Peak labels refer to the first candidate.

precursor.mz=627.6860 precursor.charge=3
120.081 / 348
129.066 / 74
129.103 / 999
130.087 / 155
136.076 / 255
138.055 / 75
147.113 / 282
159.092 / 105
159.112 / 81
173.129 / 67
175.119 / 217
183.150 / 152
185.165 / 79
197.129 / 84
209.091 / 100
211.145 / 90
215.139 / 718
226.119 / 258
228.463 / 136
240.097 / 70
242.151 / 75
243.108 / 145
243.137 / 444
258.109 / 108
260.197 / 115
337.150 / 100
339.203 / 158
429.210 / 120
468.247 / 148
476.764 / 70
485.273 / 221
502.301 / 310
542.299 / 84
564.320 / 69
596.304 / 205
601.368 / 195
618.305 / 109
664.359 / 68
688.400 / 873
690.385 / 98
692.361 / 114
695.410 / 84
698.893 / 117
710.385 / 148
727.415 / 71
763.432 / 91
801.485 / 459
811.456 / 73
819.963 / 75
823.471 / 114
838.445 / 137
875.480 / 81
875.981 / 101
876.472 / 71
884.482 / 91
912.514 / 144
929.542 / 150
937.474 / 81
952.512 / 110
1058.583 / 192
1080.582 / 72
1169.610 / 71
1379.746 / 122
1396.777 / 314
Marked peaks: {"y1-H2O": 129.103, "y1-NH3": 130.087, "y1": 147.113, "internal PL-CO": 183.150, "internal PL": 211.145, "a2": 215.139, "internal QE-H2O": 240.097, "internal LQ": 242.151, "internal NQ": 243.108, "b2": 243.137, "internal QE": 258.109, "y2": 260.197, "b6-H2O++": 339.203, "internal SVNQ": 429.210, "b4-NH3": 468.247, "b8++": 476.764, "b4": 485.273, "y4": 502.301, "b5-H2O": 564.320, "internal PLQEQ": 596.304, "y5": 601.368, "y6": 688.400, "b12++": 690.385, "b6": 695.410, "y12++": 698.893, "y7": 801.485, "y14-NH3++": 811.456, "y14++": 819.963, "b7": 823.471, "y15-H2O++": 875.480, "y15-NH3++": 875.981, "y15++": 884.482, "y8-NH3": 912.514, "y8": 929.542, "b8": 952.512, "y9": 1058.583, "b9": 1080.582, "y10-NH3": 1169.610, "b12": 1379.746, "y12": 1396.777}
Proposed sequence: IENKPLQEQLSVNQIK [99%]
Elemental formula: C82H141N23O27; Calculated monoisotopic mass: 1880.0367 Da; Precursor error: -0.3 ppm; Intensity explained: 73%; Bonds covered: 12 of 15; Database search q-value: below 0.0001; Taxon: Homo sapiens; Neutral mass: 1880.036 Da; Residues the ladder does not order: N3-K4, P5-L6, N13-Q14

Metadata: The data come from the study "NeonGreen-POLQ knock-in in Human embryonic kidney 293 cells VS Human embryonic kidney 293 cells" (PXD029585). Source organism: Homo sapiens. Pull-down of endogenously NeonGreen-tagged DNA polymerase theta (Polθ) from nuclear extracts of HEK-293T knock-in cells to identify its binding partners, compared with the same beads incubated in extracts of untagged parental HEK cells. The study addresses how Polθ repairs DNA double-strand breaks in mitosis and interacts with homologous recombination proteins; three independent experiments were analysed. Sample details: strain: HEK-293T; material: nuclear extract; extract: mNeonGreen-Trap immunoprecipitation. Digestion protease: trypsin. Fragmentation was carried out by HCD, with Orbitrap Exploris 480 as the instrument.